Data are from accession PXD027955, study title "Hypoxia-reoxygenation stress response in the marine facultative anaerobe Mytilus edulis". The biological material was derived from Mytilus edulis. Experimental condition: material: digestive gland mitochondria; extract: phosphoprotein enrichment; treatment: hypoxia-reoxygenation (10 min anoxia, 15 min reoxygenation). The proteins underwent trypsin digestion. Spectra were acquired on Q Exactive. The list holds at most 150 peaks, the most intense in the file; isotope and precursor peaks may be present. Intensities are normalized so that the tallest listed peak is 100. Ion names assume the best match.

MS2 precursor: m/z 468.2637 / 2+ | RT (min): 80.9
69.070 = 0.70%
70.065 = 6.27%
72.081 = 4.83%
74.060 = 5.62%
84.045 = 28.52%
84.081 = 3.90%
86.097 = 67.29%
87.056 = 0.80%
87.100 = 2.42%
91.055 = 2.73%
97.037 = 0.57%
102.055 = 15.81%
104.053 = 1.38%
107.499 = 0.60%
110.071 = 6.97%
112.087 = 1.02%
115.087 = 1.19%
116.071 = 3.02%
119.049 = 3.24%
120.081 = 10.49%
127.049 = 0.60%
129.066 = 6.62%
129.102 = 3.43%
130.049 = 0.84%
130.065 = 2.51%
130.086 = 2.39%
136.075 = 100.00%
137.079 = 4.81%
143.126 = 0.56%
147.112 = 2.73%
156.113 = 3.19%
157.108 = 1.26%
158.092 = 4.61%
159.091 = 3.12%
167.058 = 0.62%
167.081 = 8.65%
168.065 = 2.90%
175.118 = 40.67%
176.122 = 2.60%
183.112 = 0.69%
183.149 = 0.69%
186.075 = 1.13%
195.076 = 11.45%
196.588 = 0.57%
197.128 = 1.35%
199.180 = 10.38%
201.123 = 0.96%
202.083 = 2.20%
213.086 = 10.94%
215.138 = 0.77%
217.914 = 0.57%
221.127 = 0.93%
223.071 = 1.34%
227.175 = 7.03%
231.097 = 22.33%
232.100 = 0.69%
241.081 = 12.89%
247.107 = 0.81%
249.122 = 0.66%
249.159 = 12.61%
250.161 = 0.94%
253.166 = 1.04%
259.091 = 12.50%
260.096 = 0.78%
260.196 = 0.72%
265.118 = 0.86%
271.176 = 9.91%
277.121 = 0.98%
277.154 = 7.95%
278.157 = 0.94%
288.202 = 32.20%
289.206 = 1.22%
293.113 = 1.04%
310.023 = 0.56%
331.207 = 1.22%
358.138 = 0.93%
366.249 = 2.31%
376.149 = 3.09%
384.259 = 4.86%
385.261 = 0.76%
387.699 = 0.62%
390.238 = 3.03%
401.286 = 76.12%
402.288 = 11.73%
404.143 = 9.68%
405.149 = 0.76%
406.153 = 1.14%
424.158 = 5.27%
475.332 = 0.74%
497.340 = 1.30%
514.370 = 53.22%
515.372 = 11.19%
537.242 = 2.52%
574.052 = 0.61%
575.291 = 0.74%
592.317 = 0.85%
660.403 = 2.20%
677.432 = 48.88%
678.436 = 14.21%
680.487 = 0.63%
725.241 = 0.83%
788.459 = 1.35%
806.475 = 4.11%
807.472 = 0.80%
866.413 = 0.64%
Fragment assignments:
175.118  y1+ +R
288.202  y2+ +I
401.286  y3+ +L
514.370  y4+ +L
677.432  y5+ +Y
806.475  y6+ +E
259.091  b2+ +EE
157.108  y1-H2O+
158.092  y1-NH3+
271.176  y2-NH3+
384.259  y3-NH3+
497.340  y4-NH3+
660.403  y5-NH3+
788.459  y6-H2O+
241.081  b2-H2O+
404.143  b3-H2O+
102.055  a1+
231.097  a2+
199.180  internal LL-CO
227.175  internal LL
249.159  internal YL-CO
265.118  internal EY-CO
277.154  internal YL
293.113  internal EY
390.238  internal YLL
84.045  Imm-E-H2O
86.097  Imm-L/I
112.087  Imm-R-NH3
136.075  Imm-Y
87.100  Imm-L/I isotope
137.079  Imm-Y isotope
176.122  y1+ isotope
232.100  a2+ isotope
250.161  internal YL-CO isotope
260.096  b2+ isotope
278.157  internal YL isotope
289.206  y2+ isotope
385.261  y3-NH3+ isotope
402.288  y3+ isotope
405.149  b3-H2O+ isotope
515.372  y4+ isotope
678.436  y5+ isotope
807.472  y6+ isotope
Assignment: EEYLLIR
Assignment confidence: 99%
Competing matches: -
Elemental formula: C43H70N10O13 | Calculated monoisotopic mass: 934.5124 Da | Precursor error: +0.5 ppm | Source protein: Ras GTPase-activating-like protein IQGAP1,Ras GTPase-activating-like protein IQGAP3,Ras GTPase-activating-like protein IQGAP2 (MEDL_30399, A0A8S3S8P5) | Protein positions: 801-807 | Species: Mytilus edulis | Stretches of unproven order: none